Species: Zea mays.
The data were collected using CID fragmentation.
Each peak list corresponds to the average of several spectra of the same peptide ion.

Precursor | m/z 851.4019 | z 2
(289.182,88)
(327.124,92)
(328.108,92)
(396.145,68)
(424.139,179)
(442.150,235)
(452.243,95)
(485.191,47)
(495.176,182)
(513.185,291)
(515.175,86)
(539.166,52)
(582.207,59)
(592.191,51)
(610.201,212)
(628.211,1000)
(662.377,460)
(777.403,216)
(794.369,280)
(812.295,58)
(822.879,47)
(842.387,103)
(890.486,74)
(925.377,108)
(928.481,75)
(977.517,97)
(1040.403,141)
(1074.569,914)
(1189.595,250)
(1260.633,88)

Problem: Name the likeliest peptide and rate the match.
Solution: GGPDDADPSLDPLYAAK
Estimated probability: 99%

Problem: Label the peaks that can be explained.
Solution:
289.182  y3
327.124  b4
328.108  internal PDD
424.139  b5-H2O
442.150  b5
452.243  y4
485.191  a6
495.176  b6-H2O
513.185  b6
610.201  b7-H2O
628.211  b7
662.377  y6
777.403  y7
794.369  y15^2
812.295  b9
822.879  y16^2
842.387  precursor-H2O^2
890.486  y8
925.377  b10
977.517  y9
1040.403  b11
1074.569  y10
1189.595  y11
1260.633  y12

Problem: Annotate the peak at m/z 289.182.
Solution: The peak at m/z 289.182 is the ion y3, which here means the last 3 residues (AAK), charge 1+.

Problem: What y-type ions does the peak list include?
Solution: y3, y4, y6, y7, y8, y9, y10, y11, y12, y15 and y16.

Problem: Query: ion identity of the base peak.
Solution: m/z 628.211 = b7; the first 7 residues (GGPDDAD), charge 1+.

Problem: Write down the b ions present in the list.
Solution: b4, b5, b6, b7, b9, b10 and b11.